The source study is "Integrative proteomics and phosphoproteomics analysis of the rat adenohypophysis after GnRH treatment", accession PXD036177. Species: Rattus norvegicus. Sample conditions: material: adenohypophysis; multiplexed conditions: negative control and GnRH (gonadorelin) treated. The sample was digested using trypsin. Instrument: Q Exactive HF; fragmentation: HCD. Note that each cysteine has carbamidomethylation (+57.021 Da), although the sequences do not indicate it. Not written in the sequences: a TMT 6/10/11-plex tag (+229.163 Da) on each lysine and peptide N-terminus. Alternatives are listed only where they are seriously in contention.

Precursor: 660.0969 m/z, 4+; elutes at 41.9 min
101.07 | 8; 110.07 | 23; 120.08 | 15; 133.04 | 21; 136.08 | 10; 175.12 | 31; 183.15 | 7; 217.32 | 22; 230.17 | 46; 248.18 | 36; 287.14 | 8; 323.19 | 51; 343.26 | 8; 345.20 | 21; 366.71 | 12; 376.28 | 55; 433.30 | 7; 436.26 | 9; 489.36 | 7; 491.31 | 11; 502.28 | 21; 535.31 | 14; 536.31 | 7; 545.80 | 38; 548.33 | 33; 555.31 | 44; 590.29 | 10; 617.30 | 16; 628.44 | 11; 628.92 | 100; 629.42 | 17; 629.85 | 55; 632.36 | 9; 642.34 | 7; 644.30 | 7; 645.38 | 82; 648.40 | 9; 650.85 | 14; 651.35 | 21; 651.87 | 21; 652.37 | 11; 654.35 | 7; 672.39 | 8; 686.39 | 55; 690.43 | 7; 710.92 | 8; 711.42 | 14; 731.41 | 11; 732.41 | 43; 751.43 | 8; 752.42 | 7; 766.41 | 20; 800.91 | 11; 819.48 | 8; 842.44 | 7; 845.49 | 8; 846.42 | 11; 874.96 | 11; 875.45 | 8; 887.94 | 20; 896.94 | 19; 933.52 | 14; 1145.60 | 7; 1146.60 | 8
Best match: N(deam)SWKDPALCCTLSPGDK, 99%
Mods: deamidation on N1 | Chemical formula: C106[13C]12H188N25[15N]3O35S2 | Theoretical neutral mass: 2636.3547 Da | Precursor error: +1.4 ppm | Bond coverage: 12 of 16 | Species: Rattus norvegicus | Precursor neutral mass: 2636.358 Da | Stretches of unproven order: S2-D5, P6-A7
Assigned peaks: 376.28 is y1, 491.31 is y2, 548.33 is y3, 645.38 is y4, 323.19 is y4^2, 732.41 is y5, 366.71 is y5^2, 345.20 is b1, 545.80 is b5^2, 629.85 is b7^2, 686.39 is b8^2, 766.41 is b9^2, 846.42 is b10^2, 896.94 is b11^2, 887.94 is b11-18^2, 133.04 is immonium C(cam), 230.17 is tag ion